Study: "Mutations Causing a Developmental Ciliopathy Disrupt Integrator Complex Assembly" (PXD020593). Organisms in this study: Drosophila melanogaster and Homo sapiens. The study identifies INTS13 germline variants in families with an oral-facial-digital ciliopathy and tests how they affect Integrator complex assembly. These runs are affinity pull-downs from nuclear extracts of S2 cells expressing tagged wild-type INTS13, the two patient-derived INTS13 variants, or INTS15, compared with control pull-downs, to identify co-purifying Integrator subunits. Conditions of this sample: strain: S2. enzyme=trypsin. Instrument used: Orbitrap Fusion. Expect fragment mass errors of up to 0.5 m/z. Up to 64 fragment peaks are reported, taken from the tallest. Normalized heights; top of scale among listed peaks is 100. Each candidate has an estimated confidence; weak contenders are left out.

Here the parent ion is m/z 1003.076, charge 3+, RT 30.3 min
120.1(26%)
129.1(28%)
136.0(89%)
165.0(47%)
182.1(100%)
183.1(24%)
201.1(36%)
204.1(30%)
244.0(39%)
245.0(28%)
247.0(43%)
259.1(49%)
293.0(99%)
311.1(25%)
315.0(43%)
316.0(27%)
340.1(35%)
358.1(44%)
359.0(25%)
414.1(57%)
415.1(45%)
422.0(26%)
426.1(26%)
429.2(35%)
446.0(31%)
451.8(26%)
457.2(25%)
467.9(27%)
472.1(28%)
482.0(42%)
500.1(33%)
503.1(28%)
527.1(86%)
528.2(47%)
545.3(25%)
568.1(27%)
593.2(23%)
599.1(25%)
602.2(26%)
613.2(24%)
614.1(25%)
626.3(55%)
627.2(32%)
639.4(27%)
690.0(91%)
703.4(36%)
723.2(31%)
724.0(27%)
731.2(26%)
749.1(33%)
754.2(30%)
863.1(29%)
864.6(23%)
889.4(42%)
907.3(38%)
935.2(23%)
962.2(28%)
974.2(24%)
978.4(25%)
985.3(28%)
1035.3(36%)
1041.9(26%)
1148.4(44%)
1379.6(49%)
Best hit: EDLAALEKDYEEVGMDSGDGEGEGAEEY
Conf.: 90%
Share of listed intensity explained: 25% | Backbone bonds with an ion: 11 of 27 | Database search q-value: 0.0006 | Observed mass: 3006.206 Da
What each peak is:
* 136.0 = imm(Y)
* 182.1 = y1
* 311.1 = y2
* 340.1 = b3-H2O
* 358.1 = b3
* 422.0 = y3-H2O
* 429.2 = b4
* 472.1 = a5
* 500.1 = b5
* 568.1 = y5
* 613.2 = b6
* 639.4 = b11²⁺
* 754.2 = y7
* 985.3 = b9
* 1148.4 = b10